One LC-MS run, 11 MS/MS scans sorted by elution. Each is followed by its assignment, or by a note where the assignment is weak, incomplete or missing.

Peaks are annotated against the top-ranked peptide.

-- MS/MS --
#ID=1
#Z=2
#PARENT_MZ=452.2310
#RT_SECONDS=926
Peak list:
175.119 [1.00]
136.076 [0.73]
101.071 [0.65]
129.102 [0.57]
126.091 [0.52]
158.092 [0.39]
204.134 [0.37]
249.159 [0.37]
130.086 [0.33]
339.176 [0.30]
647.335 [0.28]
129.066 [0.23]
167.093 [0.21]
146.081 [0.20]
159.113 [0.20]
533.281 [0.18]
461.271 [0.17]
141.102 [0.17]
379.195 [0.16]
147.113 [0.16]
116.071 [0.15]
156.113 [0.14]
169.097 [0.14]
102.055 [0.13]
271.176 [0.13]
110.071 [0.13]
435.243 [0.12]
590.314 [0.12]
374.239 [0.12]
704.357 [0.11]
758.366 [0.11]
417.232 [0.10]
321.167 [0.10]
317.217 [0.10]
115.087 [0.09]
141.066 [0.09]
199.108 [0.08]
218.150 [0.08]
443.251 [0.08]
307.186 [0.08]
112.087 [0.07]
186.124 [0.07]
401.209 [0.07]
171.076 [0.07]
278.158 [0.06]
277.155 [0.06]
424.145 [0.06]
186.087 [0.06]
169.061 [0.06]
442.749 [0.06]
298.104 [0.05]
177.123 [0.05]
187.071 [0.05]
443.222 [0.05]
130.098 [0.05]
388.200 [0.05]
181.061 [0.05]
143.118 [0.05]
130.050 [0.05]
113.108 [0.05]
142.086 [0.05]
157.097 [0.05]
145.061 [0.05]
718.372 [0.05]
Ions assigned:
y1 +K: 147.113
y5: 590.314
y6 +G: 647.335
y7 +A: 718.372
y8 2+ +G: 388.200
b2 +GA: 129.066
b3 +G: 186.087
y1-H2O: 129.102
y1-NH3: 130.086
y8-NH3: 758.366
y8-H2O 2+: 379.195
a2: 101.071
a3: 158.092
p-H2O 2+: 443.222
immonium E: 102.055
Peptide call: GAGAGGEEKK (80%)

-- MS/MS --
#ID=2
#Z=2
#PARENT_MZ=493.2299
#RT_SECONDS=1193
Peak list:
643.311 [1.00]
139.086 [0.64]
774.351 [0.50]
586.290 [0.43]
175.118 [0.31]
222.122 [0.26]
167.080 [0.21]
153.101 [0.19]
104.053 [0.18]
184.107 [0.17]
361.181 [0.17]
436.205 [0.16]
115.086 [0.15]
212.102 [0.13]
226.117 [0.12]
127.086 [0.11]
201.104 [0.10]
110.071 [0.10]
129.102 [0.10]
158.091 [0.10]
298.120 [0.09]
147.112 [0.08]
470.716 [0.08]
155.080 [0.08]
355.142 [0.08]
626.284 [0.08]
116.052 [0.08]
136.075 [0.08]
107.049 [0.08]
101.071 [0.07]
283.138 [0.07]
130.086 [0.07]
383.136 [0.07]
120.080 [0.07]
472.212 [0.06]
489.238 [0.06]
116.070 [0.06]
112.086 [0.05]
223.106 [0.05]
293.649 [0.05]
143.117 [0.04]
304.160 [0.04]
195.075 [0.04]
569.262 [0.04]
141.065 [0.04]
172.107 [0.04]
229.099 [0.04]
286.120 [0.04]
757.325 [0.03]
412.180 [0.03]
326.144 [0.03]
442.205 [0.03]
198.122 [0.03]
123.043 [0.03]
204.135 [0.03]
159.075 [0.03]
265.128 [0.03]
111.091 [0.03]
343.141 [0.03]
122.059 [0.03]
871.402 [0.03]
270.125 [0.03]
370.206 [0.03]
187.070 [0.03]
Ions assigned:
y1 +R: 175.118
y6: 774.351
y7 +P: 871.402
y7 2+: 436.205
b2 +NP: 212.102
b3 +A: 283.138
b4 +E: 412.180
y1-NH3: 158.091
y6-NH3: 757.325
b2-NH3: 195.075
b3-H2O: 265.128
a2: 184.107
immonium H: 110.071
immonium R-NH3: 112.086
immonium F: 120.080
Peptide call: NPAEDHFR (70%)

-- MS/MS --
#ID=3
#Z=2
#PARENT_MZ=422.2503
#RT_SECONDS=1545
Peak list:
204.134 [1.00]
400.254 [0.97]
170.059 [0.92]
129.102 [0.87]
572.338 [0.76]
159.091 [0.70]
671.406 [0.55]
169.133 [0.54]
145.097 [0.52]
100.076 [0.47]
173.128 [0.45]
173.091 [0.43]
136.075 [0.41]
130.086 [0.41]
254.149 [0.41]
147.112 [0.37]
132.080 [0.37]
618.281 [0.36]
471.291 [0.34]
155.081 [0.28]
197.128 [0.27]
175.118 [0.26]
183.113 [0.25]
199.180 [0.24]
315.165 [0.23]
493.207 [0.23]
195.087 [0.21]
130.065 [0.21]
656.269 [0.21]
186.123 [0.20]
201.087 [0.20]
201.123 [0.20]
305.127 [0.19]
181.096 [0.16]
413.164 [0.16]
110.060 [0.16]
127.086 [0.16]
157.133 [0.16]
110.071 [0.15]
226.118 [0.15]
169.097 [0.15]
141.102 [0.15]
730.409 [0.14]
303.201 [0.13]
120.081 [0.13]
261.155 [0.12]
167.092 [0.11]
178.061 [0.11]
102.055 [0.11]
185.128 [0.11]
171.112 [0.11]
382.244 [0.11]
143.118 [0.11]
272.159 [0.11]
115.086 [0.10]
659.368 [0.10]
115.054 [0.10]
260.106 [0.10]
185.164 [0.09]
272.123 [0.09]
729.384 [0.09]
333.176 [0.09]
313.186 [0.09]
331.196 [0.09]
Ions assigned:
y1 +K: 147.112
y3 +PS: 331.196
y5 +QL: 572.338
y6 +S: 659.368
b2 +AL: 185.128
b3 +S: 272.159
y1-H2O: 129.102
y1-NH3: 130.086
y3-H2O: 313.186
b3-H2O: 254.149
a2: 157.133
Peptide call: ALSQLPSK (30%)

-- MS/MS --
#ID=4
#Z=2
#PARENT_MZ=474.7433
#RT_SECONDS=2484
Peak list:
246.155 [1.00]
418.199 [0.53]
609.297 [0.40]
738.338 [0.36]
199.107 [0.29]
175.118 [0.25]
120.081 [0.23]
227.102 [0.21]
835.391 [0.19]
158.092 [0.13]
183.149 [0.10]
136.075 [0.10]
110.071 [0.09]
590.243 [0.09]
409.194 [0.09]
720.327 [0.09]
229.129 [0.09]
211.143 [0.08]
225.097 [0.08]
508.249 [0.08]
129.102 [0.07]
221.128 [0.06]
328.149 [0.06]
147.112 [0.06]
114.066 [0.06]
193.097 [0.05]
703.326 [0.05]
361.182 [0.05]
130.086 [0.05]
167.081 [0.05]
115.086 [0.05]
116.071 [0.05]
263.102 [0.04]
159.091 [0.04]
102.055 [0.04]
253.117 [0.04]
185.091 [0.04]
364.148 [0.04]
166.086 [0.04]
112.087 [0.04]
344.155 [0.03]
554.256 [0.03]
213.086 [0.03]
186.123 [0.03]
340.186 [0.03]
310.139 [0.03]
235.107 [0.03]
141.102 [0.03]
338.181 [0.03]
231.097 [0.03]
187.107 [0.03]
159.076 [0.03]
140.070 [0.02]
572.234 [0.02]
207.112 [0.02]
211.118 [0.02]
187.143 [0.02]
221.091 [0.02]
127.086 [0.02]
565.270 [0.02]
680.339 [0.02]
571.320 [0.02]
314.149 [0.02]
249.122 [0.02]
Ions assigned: nothing assigned
Peptide call: not identified

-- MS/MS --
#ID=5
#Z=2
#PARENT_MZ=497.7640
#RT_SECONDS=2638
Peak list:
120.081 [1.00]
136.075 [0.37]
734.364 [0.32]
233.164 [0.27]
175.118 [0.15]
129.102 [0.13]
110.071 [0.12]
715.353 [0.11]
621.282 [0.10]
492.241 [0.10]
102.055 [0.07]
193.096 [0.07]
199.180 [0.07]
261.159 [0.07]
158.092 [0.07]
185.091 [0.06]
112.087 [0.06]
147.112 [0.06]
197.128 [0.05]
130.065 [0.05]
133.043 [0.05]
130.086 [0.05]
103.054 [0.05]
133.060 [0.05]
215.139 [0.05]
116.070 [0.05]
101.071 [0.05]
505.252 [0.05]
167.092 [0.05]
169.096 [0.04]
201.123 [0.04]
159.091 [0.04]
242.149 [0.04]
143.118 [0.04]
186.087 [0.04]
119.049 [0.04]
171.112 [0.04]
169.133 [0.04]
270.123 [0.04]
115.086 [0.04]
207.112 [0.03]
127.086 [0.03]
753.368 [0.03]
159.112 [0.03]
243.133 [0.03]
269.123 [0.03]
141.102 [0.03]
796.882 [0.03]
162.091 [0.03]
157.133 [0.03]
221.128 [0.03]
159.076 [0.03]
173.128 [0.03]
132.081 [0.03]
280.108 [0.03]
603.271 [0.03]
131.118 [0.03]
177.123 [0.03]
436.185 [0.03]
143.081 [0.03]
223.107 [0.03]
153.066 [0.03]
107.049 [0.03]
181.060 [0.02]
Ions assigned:
y1 +K: 147.112
b2 +FI: 261.159
b5 +SSG: 492.241
b6 +E: 621.282
b7 +L: 734.364
y1-H2O: 129.102
y1-NH3: 130.086
b6-H2O: 603.271
a2: 233.164
int. IS-CO: 173.128
int. IS: 201.123
int. EL-CO: 215.139
int. EL: 243.133
immonium E: 102.055
immonium F: 120.081
Peptide call: FISSGELNK (40%); FIIESTER (20%)

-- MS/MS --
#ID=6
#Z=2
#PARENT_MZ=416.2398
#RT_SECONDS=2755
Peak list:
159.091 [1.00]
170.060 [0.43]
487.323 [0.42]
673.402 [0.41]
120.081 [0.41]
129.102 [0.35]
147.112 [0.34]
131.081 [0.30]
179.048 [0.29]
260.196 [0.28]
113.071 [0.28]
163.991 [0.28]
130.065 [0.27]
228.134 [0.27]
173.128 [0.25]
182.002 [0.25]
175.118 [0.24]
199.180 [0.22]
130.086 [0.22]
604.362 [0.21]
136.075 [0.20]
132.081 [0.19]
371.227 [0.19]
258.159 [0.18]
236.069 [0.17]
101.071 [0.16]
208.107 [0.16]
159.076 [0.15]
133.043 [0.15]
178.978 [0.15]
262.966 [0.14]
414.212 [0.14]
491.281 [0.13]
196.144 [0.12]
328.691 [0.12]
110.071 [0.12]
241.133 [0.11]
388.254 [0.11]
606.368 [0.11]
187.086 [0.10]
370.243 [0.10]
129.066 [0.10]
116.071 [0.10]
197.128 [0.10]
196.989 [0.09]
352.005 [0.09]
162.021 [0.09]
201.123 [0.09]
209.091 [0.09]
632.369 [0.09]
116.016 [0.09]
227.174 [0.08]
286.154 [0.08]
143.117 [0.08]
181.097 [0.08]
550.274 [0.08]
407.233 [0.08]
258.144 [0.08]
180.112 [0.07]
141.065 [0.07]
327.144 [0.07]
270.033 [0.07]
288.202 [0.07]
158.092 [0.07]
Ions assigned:
y1 +K: 147.112
y2 +L: 260.196
y3 +Q: 388.254
y4 +V: 487.323
y5 +W: 673.402
b2 +GT: 159.076
y1-H2O: 129.102
y1-NH3: 130.086
y3-H2O: 370.243
y3-NH3: 371.227
y5-NH3 2+: 328.691
b2-H2O: 141.065
b3-H2O: 327.144
a2: 131.081
p-H2O 2+: 407.233
int. WVQ: 414.212
immonium Q: 101.071
immonium W: 159.091
Peptide call: GTWVQLK (90%)
Bonds covered: 5 of 6

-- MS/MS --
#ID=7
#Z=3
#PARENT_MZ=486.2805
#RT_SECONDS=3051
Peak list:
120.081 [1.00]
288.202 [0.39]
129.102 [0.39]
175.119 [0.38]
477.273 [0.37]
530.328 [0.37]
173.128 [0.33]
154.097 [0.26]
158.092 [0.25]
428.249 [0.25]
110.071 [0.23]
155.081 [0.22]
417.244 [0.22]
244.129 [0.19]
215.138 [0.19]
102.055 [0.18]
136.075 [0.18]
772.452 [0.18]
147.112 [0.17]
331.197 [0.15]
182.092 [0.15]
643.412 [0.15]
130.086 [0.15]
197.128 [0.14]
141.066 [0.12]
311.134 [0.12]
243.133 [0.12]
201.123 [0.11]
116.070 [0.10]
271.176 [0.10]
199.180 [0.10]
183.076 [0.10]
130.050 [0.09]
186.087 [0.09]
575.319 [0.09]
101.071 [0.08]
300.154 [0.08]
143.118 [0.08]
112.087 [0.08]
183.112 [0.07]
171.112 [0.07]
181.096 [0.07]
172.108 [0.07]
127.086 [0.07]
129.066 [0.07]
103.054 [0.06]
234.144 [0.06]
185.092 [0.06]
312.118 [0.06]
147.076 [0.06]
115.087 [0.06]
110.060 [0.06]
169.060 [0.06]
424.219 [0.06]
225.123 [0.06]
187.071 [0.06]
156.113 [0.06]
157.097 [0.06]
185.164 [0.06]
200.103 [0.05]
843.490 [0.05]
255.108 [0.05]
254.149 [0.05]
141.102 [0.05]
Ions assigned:
y1 +R: 175.119
y2 +L: 288.202
y4 +EL: 530.328
y5 +L: 643.412
y6 +E: 772.452
b4: 428.249
y1-NH3: 158.092
y2-NH3: 271.176
int. EVA: 300.154
immonium E: 102.055
immonium R-NH3: 112.087
Peptide call: KEVAEKELELLR (85%)
Bonds covered: 6 of 11

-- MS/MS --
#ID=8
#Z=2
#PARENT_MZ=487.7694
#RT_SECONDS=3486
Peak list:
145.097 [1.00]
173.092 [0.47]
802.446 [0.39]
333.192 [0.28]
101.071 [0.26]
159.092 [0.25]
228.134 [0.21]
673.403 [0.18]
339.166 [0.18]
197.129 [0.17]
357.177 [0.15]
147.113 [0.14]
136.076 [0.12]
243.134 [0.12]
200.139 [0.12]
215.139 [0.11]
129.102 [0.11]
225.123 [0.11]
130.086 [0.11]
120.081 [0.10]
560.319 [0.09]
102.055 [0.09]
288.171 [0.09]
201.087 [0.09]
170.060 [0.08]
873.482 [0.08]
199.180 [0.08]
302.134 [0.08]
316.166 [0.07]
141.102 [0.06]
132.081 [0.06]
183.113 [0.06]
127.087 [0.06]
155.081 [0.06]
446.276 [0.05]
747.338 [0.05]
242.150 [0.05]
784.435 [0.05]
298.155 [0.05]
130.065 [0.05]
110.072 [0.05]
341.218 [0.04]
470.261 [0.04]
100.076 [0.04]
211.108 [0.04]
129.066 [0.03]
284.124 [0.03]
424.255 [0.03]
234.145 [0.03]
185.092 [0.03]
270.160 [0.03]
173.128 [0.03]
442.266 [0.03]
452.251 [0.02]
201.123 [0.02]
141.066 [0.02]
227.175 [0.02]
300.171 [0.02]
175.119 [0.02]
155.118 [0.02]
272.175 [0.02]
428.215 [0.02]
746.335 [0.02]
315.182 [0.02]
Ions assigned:
y1 +K: 147.113
y5: 673.403
y6 +E: 802.446
y7 +A: 873.482
b2 +TA: 173.092
b3 +E: 302.134
y1-H2O: 129.102
y1-NH3: 130.086
y6-H2O: 784.435
b2-H2O: 155.081
b3-H2O: 284.124
a2: 145.097
immonium Q: 101.071
immonium E: 102.055
Peptide call: TAEREQIK (30%)

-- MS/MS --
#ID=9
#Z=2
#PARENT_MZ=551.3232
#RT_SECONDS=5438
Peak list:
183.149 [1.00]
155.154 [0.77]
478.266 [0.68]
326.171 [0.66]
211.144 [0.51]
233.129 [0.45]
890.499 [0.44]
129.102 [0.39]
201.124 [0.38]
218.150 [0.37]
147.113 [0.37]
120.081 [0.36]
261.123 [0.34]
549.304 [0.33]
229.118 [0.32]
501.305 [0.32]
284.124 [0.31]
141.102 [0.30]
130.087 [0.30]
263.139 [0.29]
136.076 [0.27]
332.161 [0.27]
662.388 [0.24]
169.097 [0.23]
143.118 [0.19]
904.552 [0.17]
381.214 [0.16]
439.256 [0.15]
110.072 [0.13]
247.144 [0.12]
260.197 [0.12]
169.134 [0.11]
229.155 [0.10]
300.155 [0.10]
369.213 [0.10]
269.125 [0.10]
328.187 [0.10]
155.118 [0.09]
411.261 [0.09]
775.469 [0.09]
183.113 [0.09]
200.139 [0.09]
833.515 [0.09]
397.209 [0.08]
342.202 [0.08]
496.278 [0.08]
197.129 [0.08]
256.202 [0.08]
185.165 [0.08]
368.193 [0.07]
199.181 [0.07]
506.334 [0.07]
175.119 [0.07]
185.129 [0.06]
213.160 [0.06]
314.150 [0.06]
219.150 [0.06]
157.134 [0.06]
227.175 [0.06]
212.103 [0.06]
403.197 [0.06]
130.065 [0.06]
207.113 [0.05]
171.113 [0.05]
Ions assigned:
y1 +K: 147.113
b2 +TV: 201.124
b4 +PA: 369.213
b10 2+: 478.266
y1-H2O: 129.102
y1-NH3: 130.087
b2-H2O: 183.113
Peptide call: TVPARKSTGGK (40%)
Probable second peptide in the scan: VPADIVFVIK (2+), giving b2 197.129, y2 260.197, b5 496.278, y4 506.334, y7 833.515, y8 904.552

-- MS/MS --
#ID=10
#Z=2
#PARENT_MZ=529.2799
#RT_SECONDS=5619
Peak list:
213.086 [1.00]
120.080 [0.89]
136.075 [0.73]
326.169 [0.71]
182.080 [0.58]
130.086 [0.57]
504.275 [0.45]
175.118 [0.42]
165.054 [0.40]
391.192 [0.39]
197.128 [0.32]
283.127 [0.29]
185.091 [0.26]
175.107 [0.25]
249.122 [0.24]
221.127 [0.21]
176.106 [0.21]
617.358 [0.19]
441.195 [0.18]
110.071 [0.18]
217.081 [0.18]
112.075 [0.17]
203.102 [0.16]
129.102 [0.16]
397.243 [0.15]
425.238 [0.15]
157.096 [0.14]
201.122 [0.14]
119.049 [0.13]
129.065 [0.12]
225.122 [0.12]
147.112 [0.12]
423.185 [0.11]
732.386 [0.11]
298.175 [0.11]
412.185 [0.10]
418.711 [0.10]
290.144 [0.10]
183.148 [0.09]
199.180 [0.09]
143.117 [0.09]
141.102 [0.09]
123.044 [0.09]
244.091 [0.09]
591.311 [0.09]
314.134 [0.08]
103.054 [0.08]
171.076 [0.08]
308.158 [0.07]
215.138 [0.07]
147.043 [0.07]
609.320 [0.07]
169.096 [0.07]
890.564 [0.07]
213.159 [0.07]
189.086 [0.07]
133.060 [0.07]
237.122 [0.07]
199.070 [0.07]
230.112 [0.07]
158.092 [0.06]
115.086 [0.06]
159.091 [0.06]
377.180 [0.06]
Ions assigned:
y1 +R: 175.118
y3 +SE: 391.192
y4 +I: 504.275
y5 +I: 617.358
b2 +(pyro)-QL: 225.122
b4 +SE: 441.195
y1-NH3: 158.092
b4-H2O: 423.185
a2: 197.128
Peptide call: (pyro)-QLSEIISER (80%)

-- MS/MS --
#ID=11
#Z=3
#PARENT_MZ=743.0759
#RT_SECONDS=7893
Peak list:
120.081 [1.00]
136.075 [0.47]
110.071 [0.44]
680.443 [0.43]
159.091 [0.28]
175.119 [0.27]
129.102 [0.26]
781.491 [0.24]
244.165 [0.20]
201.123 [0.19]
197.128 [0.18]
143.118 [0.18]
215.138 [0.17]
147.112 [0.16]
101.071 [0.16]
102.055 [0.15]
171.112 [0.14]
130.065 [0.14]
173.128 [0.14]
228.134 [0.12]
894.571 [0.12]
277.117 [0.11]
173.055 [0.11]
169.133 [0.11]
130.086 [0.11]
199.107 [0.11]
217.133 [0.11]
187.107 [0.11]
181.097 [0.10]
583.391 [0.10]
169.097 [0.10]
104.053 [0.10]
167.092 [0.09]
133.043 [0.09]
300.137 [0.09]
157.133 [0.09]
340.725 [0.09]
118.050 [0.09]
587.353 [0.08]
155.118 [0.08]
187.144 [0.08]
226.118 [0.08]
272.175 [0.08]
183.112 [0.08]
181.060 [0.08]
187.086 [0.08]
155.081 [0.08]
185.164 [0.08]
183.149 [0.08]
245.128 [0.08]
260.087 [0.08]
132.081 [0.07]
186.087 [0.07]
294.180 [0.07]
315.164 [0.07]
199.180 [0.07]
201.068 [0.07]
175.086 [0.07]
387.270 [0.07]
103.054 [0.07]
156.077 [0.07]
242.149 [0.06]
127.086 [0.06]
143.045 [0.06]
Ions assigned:
y1 +R: 175.119
y3 +VL: 387.270
y5 +PV: 583.391
y6 +P: 680.443
y6 2+: 340.725
y7 +T: 781.491
y8 +I: 894.571
b2-H2O: 201.068
b3-H2O: 300.137
int. LGG: 228.134
int. PPV: 294.180
int. SVQ: 315.164
immonium Q: 101.071
immonium E: 102.055
immonium M: 104.053
immonium F: 120.081
Peptide call: MSVQPTVSLGGFEITPPVVLR (90%)
Bonds covered: 6 of 20

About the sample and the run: Enzyme: trypsin. Peptides were fragmented with HCD and the spectra were recorded on Q Exactive.